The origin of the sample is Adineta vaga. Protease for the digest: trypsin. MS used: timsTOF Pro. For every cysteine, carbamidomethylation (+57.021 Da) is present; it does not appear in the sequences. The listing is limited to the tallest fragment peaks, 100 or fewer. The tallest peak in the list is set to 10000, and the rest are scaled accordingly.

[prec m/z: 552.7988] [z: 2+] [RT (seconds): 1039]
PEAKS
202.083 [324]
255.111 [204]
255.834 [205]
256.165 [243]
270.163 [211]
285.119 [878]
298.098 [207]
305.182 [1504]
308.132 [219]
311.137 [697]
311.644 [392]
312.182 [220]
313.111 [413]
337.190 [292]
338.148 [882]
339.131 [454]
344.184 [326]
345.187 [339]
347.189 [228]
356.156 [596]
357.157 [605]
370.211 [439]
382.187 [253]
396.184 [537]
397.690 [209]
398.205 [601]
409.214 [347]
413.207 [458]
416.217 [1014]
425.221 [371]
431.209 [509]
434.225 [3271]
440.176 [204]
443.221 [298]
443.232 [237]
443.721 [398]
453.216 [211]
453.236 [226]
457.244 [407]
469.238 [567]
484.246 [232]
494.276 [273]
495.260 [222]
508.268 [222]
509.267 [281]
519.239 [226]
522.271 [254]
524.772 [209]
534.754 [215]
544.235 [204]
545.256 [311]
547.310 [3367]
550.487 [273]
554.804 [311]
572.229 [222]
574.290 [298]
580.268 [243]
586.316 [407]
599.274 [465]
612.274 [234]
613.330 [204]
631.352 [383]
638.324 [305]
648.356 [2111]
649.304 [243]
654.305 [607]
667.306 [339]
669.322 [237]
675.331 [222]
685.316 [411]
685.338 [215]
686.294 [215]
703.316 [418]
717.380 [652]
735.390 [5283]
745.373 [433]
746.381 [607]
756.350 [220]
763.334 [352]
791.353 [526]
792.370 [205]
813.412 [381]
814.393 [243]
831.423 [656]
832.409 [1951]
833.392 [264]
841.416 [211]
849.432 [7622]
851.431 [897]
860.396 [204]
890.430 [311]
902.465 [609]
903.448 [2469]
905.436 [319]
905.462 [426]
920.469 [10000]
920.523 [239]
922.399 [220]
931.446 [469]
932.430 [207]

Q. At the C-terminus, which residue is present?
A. The residue is lysine (K).

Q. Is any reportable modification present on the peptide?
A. No modification to report.

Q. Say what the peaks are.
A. y3 +SAK at 305.18 | y4 +E at 434.23 | y5 +L at 547.31 | y6 +T at 648.36 | y7 +S at 735.39 | y8 +N at 849.43 | y8 2+ at 425.22 | y9 +A at 920.47 | b3 +ALA at 256.17 | b4 +N at 370.21 | b5 +S at 457.24 | y4-H2O at 416.22 | y7-H2O at 717.38 | y8-H2O at 831.42 | y8-NH3 at 832.41 | y9-H2O at 902.47 | y9-NH3 at 903.45 | NS internal at 202.08 | TLE internal at 344.18

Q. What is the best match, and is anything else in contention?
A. ALANSTLESAK (0.99)